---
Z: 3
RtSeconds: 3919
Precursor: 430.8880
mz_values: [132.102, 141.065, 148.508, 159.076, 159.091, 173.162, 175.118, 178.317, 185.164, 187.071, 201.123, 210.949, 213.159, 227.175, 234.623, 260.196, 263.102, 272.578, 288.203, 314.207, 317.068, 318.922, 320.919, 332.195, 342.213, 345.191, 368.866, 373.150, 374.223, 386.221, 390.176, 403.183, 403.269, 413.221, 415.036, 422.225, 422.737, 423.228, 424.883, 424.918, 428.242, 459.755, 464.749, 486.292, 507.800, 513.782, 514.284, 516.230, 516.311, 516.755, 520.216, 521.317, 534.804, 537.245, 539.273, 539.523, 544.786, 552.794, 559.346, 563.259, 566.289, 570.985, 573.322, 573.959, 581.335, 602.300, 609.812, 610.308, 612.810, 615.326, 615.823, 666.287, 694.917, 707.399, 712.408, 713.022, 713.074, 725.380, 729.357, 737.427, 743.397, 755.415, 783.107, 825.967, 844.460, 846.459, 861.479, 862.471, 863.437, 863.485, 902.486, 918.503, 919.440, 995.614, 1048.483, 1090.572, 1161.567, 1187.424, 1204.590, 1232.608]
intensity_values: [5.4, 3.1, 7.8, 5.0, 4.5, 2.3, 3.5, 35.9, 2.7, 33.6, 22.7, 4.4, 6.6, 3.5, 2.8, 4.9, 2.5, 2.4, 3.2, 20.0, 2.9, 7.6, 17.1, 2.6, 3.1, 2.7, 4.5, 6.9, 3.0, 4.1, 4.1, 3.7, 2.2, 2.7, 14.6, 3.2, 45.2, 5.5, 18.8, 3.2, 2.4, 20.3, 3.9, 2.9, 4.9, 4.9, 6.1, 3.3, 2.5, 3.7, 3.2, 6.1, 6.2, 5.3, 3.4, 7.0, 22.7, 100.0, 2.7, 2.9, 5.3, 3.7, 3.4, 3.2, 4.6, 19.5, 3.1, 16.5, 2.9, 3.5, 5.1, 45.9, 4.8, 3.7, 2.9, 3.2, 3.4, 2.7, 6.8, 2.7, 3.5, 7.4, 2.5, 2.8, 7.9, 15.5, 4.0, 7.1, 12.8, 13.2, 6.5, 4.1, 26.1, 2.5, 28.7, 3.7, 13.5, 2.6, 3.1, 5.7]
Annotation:
a2	159.076
immonium W	159.091
b2	187.071
y2	260.196
y8^3	368.866
b3	373.150
y6^2	386.221
c3	390.176
b6^2	403.183
parent-18^3	424.883
y7^2	459.755
y4	486.292
b8^2	516.230
b4	520.216
c4	537.245
z8^2	544.786
y8^2	552.794
z9^2	602.300
y9^2	610.308
c5	666.287
z6	755.415
z7	902.486
y7	918.503
c7	919.440
c8	1048.483
c9	1161.567
z9+1	1204.590
Proposed peptides:
1) ADWFERPELK | 0.99
Modifications: none
Monoisotopic mass: 1289.6404 Da
Precursor mass error: +1.3 ppm
Intensity explained: 48%
Cleavages seen: 9 of 9

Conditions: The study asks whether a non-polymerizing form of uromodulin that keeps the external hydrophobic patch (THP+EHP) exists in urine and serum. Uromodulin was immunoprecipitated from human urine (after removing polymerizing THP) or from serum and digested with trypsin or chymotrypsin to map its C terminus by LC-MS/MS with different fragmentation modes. Sample details: organism: Homo sapiens; method: Orbitrap Fusion Lumos, trypsin digest, EThcD. Enzyme used for proteolysis: trypsin. Fragmentation: EThcD.